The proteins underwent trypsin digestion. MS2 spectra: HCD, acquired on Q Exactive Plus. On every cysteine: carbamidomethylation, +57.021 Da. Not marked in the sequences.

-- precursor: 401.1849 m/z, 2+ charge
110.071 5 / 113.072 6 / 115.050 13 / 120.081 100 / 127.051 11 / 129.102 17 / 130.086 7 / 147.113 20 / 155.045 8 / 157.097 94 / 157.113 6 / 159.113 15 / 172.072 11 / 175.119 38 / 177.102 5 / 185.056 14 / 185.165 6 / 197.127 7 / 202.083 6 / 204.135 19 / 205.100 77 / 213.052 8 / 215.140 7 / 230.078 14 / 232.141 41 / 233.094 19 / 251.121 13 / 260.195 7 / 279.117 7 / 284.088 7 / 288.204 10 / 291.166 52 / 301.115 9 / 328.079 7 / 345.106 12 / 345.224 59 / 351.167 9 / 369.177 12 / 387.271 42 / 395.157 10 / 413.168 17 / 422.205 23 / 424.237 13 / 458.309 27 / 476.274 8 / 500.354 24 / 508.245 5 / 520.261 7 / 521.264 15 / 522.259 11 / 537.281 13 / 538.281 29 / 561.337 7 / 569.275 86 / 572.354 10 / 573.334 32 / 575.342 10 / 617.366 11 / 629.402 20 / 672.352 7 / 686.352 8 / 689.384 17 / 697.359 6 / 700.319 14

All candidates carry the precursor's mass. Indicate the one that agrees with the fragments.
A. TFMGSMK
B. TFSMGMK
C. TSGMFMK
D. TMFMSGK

D

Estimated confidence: very strong, 99%
Peak identities: [(120.081, "imm. F"), (569.275, "y5"), (205.100, "a2"), (291.166, "y3"), (422.205, "y4"), (147.113, "y1"), (233.094, "b2"), (204.135, "y2"), (129.102, "y1-H2O"), (700.319, "y6"), (130.086, "y1-NH3")]